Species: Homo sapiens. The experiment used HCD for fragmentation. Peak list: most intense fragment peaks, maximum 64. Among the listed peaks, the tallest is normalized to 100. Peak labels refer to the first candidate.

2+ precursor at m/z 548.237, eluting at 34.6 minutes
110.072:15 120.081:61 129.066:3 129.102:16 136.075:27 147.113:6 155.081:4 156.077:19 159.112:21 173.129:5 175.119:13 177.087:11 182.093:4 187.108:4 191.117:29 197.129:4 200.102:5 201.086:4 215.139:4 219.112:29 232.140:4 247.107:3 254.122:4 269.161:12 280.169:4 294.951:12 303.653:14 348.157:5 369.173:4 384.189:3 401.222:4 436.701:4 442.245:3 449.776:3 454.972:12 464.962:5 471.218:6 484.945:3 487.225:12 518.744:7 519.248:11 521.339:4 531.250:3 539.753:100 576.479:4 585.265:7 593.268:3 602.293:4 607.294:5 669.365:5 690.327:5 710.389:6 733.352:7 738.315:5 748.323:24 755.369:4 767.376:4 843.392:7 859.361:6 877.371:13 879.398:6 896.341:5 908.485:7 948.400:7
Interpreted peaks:
- 156.077: y1
- 269.161: y2
- 384.189: y3
- 471.218: y4
- 585.265: y5
- 748.323: y6
- 877.371: y7
- 948.400: y8
- 219.112: b2
- 348.157: b3
- 859.361: y7-H2O
- 191.117: a2
- 110.072: immonium H
- 120.081: immonium F
- 136.075: immonium Y
Rank 1: FAEYNSDLH (0.90)
Mods: none; Formula: C49H66N12O17; Bond coverage: 8 of 8; Neutral mass: 1094.459 Da; Residues the ladder does not order: none